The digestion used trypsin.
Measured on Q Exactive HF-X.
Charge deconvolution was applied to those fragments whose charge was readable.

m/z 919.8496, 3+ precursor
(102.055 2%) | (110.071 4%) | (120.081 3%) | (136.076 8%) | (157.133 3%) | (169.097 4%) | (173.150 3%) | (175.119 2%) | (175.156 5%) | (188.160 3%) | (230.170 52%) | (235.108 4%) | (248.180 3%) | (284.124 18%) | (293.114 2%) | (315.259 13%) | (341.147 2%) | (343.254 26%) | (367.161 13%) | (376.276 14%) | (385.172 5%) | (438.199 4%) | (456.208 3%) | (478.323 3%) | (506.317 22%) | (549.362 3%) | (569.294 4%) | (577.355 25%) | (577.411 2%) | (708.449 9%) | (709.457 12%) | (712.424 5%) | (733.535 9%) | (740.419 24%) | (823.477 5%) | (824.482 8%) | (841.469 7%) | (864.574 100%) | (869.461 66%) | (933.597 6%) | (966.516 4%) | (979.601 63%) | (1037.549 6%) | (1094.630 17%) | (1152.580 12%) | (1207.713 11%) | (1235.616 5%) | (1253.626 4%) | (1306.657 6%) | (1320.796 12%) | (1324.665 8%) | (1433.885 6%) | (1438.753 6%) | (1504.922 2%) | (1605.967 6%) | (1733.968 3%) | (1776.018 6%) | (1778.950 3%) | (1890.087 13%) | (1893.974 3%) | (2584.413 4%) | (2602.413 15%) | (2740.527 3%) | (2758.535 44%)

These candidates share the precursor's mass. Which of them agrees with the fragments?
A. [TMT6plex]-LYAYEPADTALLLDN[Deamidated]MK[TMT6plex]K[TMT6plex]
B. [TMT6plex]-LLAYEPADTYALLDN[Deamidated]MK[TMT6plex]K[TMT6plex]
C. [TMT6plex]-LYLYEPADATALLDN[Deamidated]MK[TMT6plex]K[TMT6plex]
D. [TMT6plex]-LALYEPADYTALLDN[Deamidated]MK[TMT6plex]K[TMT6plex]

The peptide is [TMT6plex]-LYAYEPADTALLLDN[Deamidated]MK[TMT6plex]K[TMT6plex] (A). b and y ions with a match: 22 for A, 10 for B, 11 for C and 10 for D.

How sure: near certain, 99%
Matched peaks:
ion	m/z
y1	376.276
y2	733.535
y3	864.574
y4	979.601
y5	1094.630
y6	1207.713
y7	1320.796
y8	1433.885
y9	1504.922
y10	1605.967
b1	343.254
b2	506.317
b3	577.355
b4	740.419
b5	869.461
b6	966.516
b7	1037.549
b8	1152.580
b9	1253.626
b10	1324.665
b14	1778.950
b15	1893.974
b9-H2O	1235.616
b10-H2O	1306.657
a1	315.259
a2	478.323
a3	549.362
a4	712.424
a5	841.469
int PA	169.097
int YA	235.108
int PAD	284.124
int YE	293.114
int PADT	385.172
int PADTA	456.208
int PADTAL	569.294
imm. E	102.055
imm. Y	136.076
intact tag	230.170